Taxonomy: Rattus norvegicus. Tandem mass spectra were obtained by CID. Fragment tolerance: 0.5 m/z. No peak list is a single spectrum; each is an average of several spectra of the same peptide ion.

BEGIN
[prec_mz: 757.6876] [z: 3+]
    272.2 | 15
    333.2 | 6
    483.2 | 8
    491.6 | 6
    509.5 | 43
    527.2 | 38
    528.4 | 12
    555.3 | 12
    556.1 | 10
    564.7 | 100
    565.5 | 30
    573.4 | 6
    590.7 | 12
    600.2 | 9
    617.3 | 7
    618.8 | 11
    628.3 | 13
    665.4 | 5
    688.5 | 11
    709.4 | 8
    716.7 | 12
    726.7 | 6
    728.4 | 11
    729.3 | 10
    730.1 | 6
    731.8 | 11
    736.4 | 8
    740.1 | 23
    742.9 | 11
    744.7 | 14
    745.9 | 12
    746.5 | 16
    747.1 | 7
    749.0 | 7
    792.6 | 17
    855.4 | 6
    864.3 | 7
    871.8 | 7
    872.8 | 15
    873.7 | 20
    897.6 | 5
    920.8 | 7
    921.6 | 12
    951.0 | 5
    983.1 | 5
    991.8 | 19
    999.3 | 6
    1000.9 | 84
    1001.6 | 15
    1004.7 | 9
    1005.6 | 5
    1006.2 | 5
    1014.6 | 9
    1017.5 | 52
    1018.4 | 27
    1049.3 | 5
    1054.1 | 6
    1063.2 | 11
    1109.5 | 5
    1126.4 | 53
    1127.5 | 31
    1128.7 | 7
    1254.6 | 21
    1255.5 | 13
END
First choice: RDPGTPESGNDQPQSDKESVK (99%)
Modifications: none
Chemical formula: C91H147N29O39
Theoretical neutral mass: 2270.0411 Da
From protein: Endomucin (Emcn, Q6AY82)
Location: 208-228
What each peak is:
272.2  b2
333.2  y3
509.5  y9++
527.2  b5
618.8  b12-H2O++
716.7  y13++
736.4  b7-NH3
792.6  y7
872.8  y16++
897.6  b9
1000.9  y19++
1004.7  b19-H2O++
1017.5  y9
1018.4  y9 isotope
1054.1  b20-H2O++
1063.2  b20++
1109.5  b11-NH3
1126.4  b11
1127.5  b11 isotope
1254.6  b12
1255.5  b12 isotope